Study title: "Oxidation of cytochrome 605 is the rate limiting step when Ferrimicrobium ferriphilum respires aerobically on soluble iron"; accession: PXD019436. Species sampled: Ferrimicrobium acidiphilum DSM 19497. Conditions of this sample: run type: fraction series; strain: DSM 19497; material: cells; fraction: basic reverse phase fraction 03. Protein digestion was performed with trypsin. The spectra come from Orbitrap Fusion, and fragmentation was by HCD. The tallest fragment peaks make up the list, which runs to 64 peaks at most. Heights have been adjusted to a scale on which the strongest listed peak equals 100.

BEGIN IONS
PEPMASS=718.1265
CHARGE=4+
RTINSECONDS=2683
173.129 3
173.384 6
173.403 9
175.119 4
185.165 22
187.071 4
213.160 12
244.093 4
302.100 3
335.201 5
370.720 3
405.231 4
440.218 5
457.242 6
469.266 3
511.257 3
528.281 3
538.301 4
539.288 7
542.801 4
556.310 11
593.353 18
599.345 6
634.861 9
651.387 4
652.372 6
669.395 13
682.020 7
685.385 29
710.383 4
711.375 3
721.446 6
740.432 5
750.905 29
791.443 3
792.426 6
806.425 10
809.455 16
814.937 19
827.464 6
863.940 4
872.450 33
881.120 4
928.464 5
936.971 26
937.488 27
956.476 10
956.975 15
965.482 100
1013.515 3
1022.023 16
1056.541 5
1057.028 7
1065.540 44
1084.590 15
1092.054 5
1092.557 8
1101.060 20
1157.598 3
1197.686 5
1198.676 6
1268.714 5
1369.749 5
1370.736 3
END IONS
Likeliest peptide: VLSAANLASLGEDQMTALFSEKPALHR
Est. probability: 0.99
Precursor mass error: -1.2 ppm
Intensity explained: 83%
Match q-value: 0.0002
Source protein: HhH-GPD superfamily base excision DNA repair protein (FEAC_01130, A0A0D8FY85)
Location: 58-84
Protein's organism: Ferrimicrobium acidiphilum
Measured neutral mass: 2868.477 Da
Residues whose order the peaks leave open: V1-L2, S3-N6, S20-E21, P23-H26
Fragment ions:
175.12,y1
593.35,y5
721.45,y6
469.27,y8(2+)
1084.59,y9
542.80,y9(2+)
1197.69,y10
599.35,y10(2+)
1268.71,y11
634.86,y11(2+)
685.39,y12(2+)
750.91,y13(2+)
814.94,y14(2+)
872.45,y15(2+)
936.97,y16(2+)
965.48,y17(2+)
1022.02,y18(2+)
1065.54,y19(2+)
1101.06,y20(2+)
1157.60,y21(2+)
213.16,b2
556.31,b6
669.40,b7
740.43,b8
827.46,b9
806.43,y14-NH3(2+)
863.94,y15-NH3(2+)
928.46,y16-NH3(2+)
956.48,y17-H2O(2+)
956.98,y17-NH3(2+)
1013.52,y18-NH3(2+)
1056.54,y19-H2O(2+)
1057.03,y19-NH3(2+)
1092.05,y20-H2O(2+)
538.30,b6-H2O
539.29,b6-NH3
651.39,b7-H2O
652.37,b7-NH3
809.46,b9-H2O
185.17,a2
187.07,internal GE
244.09,internal DQ
302.10,internal GED
1092.56,y20-H2O(2+) isotope